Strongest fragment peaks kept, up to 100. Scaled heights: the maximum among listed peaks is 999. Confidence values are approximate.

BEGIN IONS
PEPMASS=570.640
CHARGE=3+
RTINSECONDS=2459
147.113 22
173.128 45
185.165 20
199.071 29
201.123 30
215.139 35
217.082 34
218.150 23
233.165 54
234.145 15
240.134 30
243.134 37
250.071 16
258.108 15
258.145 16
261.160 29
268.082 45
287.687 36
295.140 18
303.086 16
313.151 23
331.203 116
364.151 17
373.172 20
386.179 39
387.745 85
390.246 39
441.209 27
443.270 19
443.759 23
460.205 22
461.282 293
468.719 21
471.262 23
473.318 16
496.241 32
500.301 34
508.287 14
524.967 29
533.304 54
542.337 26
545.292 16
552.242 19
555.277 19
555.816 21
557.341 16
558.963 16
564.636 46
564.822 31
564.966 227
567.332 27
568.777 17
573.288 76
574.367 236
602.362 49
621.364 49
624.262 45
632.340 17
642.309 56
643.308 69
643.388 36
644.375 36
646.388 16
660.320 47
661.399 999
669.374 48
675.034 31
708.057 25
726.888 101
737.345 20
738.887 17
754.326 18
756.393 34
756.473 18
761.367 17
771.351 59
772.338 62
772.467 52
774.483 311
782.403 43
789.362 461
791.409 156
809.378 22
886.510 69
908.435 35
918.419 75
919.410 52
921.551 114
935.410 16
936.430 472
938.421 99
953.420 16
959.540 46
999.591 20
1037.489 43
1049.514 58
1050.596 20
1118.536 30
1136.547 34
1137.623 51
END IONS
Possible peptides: {"KEDSISEFLSLARSK": "confident, 99%"}
Intensity explained: 78%
Bond coverage: 14 of 14
Taxon: Homo sapiens
Order not shown by the fragments: none
Peak identities: 147.113 [y1], 173.128 [int. SI-CO], 199.071 [int. SE-H2O], 201.123 [int. SI], 217.082 [int. SE], 233.165 [int. FL-CO], 234.145 [y2], 240.134 [b2-H2O], 258.145 [b2], 261.160 [int. FL], 287.687 [y5++], 331.203 [y6++], 364.151 [int. SEF], 373.172 [b3], 386.179 [b7-H2O++], 387.745 [y7++], 390.246 [y3], 443.270 [y4-H2O], 460.205 [b4], 461.282 [y4], 468.719 [b8++], 545.292 [a5], 555.277 [b5-H2O], 557.341 [y5-NH3], 564.636 [precursor-H2O+++], 564.966 [precursor-NH3+++], 568.777 [b10++], 573.288 [b5], 574.367 [y5], 642.309 [b6-H2O], 643.388 [y6-H2O], 644.375 [y6-NH3], 660.320 [b6], 661.399 [y6], 669.374 [y12++], 726.888 [y13++], 738.887 [b13++], 756.473 [y7-H2O], 761.367 [a7], 771.351 [b7-H2O], 772.338 [b7-NH3], 774.483 [y7], 782.403 [b14++], 789.362 [b7], 791.409 [y14++], 908.435 [a8], 918.419 [b8-H2O], 919.410 [b8-NH3], 921.551 [y8], 936.430 [b8], 1049.514 [b9], 1050.596 [y9], 1118.536 [b10-H2O], 1136.547 [b10], 1137.623 [y10]

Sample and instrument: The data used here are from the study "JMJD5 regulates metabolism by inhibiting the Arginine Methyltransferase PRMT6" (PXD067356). Species listed for the study: Homo sapiens and Mus musculus. Enzyme: trypsin. Spectra were acquired by HCD fragmentation; the instrument was Orbitrap Fusion Lumos.